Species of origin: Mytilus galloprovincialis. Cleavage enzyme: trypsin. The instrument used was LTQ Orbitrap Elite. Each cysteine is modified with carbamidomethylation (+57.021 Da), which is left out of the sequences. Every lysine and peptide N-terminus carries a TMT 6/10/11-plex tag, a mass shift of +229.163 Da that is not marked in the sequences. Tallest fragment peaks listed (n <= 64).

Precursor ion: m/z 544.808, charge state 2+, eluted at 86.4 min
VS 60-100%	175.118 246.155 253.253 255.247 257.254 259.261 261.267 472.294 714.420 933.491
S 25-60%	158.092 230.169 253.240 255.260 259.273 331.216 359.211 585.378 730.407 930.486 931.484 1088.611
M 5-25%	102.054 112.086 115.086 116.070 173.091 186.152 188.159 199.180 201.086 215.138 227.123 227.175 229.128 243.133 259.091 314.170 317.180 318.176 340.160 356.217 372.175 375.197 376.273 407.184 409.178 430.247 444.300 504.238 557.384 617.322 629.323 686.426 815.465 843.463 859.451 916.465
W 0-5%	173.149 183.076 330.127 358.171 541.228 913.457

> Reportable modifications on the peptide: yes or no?
No, nothing to report.

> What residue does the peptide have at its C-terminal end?
It is arginine (R).

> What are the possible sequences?
ELLEEAR [0.98]

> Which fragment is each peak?
246.155  y2
175.118  y1
472.294  b2
714.420  b4
359.211  b1
230.169  cleaved tag
585.378  b3
158.092  y1-17
730.407  y6
1088.611  precursor
331.216  a1
843.463  b5
229.128  y2-17
375.197  y3
102.054  imm. E
444.300  a2
617.322  y5
686.426  a4
815.465  a5
557.384  a3
504.238  y4
112.086  imm. R-17
356.217  internal LLE
372.175  internal LEE
358.171  y3-17
330.127  internal EEA

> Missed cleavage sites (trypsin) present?
None present.

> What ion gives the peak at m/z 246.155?
m/z 246.155 is identified as y2, representing the last 2 residues (AR), charge 1+.

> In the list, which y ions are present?
y1, y2, y3, y4, y5 and y6.

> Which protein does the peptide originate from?
Receptor protein-tyrosine kinase (MGAL_10B061087, A0A8B6FI21), residues 950 to 956 (other genes whose proteins hold it: 4).